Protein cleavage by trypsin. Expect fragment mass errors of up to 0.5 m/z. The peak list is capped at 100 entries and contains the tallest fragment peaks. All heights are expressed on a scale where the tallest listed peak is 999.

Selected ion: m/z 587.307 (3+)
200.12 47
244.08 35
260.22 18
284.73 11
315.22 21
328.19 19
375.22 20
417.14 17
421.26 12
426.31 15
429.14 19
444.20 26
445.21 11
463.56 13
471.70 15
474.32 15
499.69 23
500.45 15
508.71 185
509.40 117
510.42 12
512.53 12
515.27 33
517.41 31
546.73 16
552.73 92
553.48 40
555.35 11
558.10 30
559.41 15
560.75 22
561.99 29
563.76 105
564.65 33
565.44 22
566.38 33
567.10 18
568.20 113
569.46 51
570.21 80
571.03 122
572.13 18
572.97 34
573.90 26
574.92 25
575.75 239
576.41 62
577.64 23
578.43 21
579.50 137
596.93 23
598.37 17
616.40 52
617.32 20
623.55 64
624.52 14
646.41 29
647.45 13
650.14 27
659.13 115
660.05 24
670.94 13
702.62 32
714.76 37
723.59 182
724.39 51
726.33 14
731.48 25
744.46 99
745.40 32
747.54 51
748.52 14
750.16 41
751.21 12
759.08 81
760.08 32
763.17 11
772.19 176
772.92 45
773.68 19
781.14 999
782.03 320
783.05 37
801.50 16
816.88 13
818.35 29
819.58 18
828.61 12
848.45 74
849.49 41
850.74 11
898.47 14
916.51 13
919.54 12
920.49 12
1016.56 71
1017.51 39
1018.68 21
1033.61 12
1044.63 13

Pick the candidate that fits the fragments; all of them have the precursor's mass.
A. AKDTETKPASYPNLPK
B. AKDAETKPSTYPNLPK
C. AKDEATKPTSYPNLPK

Best fit: C

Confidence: fairly confident
Assignments: [(200.12, "b2"), (244.08, "y2"), (315.22, "b3"), (444.20, "b4"), (508.71, "y9++"), (563.76, "y15+++ or y10-H2O++"), (568.20, "y5"), (572.97, "y10++"), (596.93, "b11++"), (616.40, "b6"), (617.32, "b6 13C"), (623.55, "y11++"), (659.13, "y12++"), (723.59, "y13++"), (731.48, "y6"), (744.46, "b7"), (745.40, "b7 13C"), (759.08, "b14++"), (772.19, "y14-H2O++"), (781.14, "y14++"), (818.35, "y7"), (1016.56, "y9"), (1017.51, "y9 13C")]